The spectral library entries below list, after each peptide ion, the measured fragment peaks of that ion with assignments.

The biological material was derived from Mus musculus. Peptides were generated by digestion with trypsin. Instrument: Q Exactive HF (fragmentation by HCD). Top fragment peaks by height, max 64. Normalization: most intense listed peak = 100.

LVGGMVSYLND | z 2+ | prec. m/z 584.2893
120.0810 59
129.1024 32
130.0861 9
131.0817 13
134.0449 21 y1
136.0758 100 imm Y
147.1127 15
159.0916 10
168.0287 7
171.0399 8
173.1286 8
175.1190 15
182.0810 11
183.1125 9
183.1490 21
185.0554 7
185.1648 70 a2
189.0508 26
199.1805 8
201.1231 10
211.1435 12
213.0509 14
213.1596 21 b2
214.0345 29
219.1493 8
223.1076 29
228.1342 21
230.0765 8 y2-H2O
231.0609 43 y2-NH3
233.1649 17
244.1653 14
246.0911 13 int GGM
246.1807 17
247.1441 8
248.0874 58 y2
249.1593 18
251.1025 26
261.1597 9
277.1546 11
283.1293 7
300.1373 7
317.1627 12
344.1459 17 y3-NH3
345.1587 24 int VGGM
346.1758 15 int SYL-H2O
359.1725 9
360.2262 7
361.1707 10 y3
364.1866 16 int SYL
382.2467 13
396.2238 12
413.2211 11
445.2414 11
458.2432 13 b5
460.2152 7
512.2903 7
527.2614 11
551.2469 7
559.2888 18
626.3309 8 b7-H2O
690.3307 8
720.4272 10
816.3768 8
922.3521 8
Match confidence: secure, 99%

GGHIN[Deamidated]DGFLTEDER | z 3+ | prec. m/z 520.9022
120.0810 100 imm F
129.1024 35
130.0497 5
130.0866 6
136.0756 20
143.1176 8
147.0762 5
147.1128 10
149.0447 11
157.0970 9
157.1335 12
158.0922 4 y1-NH3
159.0916 7
175.1189 32 y1
183.1131 5
183.1493 7
185.0919 11
185.1284 6
185.1648 32
187.1441 5
197.1288 4
201.1231 9
213.1595 9
215.1393 5
219.1491 40
226.1187 4
229.1174 6
247.1454 9
252.1088 13 b3
258.1434 6
281.0505 9
282.0515 9
283.0490 4
290.1461 13
298.1756 10
299.0617 16
301.0599 9
304.1613 37 y2
310.1761 7
318.1811 5 int GFL
344.9766 4
362.1712 6
365.1935 6 b4
398.6440 6
403.2292 10
416.0371 4
419.1874 8 y3
439.1257 6
548.2269 8 y4
566.2944 7
649.2786 24 y5
652.2670 6 b7
667.2299 7
679.3747 4
700.3704 6
701.8269 6
740.3738 4
762.3623 7 y6
771.3432 6 a8
794.4038 16
796.2803 8
799.3334 10 b8
811.3960 4
829.4087 16
Match confidence: probable, 95%